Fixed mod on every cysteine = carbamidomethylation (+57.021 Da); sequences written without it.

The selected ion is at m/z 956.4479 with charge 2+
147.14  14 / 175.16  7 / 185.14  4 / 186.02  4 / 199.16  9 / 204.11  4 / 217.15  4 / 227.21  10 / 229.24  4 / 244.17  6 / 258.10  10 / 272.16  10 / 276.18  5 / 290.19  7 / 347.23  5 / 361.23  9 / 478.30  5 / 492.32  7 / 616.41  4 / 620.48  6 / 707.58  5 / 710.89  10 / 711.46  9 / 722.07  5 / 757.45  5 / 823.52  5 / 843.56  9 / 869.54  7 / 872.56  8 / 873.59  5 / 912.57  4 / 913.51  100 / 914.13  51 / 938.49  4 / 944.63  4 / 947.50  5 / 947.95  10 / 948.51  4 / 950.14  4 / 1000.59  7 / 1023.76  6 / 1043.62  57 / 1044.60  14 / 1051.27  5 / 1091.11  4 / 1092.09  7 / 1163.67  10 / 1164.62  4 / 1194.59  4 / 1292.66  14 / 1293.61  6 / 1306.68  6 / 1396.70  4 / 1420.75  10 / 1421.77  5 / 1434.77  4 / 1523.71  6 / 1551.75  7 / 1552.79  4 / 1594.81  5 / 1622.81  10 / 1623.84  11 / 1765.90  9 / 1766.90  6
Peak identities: 147.14 y1, 290.19 y2, 361.23 y3, 492.32 y4, 620.48 y5, 912.57 y7, 722.07 y11 2+, 843.56 y13 2+, 227.21 b2, 757.45 b6, 872.56 b7, 1000.59 b8, 1163.67 b9, 1292.66 b10, 1420.75 b11, 710.89 b11 2+, 1551.75 b12, 1622.81 b13, 1765.90 b14, 272.16 y2-H2O, 199.16 a2, 1523.71 a12, 1594.81 a13, 947.50 precursor-H2O 2+, 873.59 b7 iso1, 1164.62 b9 iso1, 1421.77 b11 iso1, 1552.79 b12 iso1, 1623.84 b13 iso1, 1766.90 b14 iso1
Candidate: ILNEMRDQYEQMAE[+14.0157]K - 90%
Molecular formula: C80H130N22O28S2
Monoisotopic mass: 1910.8866 Da
Error: -2.8 ppm
Explained intensity: 38%
Bond coverage: 11 of 14
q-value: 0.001
Source protein: Keratin, type I cytoskeletal 16 (KRT16, P08779)
Protein's organism: Homo sapiens

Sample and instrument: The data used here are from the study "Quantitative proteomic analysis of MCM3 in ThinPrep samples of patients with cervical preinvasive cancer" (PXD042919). The specimen is from Homo sapiens. Experimental condition: material: cervical cytology cells (ThinPrep liquid-based sample); method: Orbitrap Fusion, DDA. Peptides were generated by digestion with trypsin. Fragments were measured at unit resolution, so match them within 0.5 m/z.